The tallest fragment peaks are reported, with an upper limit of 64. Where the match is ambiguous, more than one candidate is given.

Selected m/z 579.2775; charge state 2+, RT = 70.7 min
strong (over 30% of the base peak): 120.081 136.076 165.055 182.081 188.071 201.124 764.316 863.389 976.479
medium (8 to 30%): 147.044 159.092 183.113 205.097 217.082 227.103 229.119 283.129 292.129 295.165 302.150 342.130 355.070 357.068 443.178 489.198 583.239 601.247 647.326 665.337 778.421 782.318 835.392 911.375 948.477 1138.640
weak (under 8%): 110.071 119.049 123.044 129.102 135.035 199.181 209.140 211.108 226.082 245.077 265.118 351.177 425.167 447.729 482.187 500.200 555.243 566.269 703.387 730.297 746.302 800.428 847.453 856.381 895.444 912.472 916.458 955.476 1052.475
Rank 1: DEERAYVLY
Reliability: very high, 99%
Modified residues: none
Chemical formula: C52H76N12O18
Explained intensity: 45%
Bond coverage: 4 of 8
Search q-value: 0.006
Protein match: Ubiquitin carboxyl-terminal hydrolase 8 (USP8, P40818)
Organism: Homo sapiens
Order not shown by the fragments: D1-E2, E3-Y6
Labelled peaks: {"136.076": "immonium Y", "182.081": "y1", "217.082": "a2", "245.077": "b2", "292.129": "b5-H2O 2+", "295.165": "y2", "583.239": "b5-H2O", "746.302": "b6-H2O", "764.316": "b6", "835.392": "a7", "863.389": "b7", "948.477": "a8", "976.479": "b8"}

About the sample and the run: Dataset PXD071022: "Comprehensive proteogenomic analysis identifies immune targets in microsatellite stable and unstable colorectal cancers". The specimen is from Homo sapiens. The experiment did not involve protease digestion of the sample. Instrument: Orbitrap Ascend.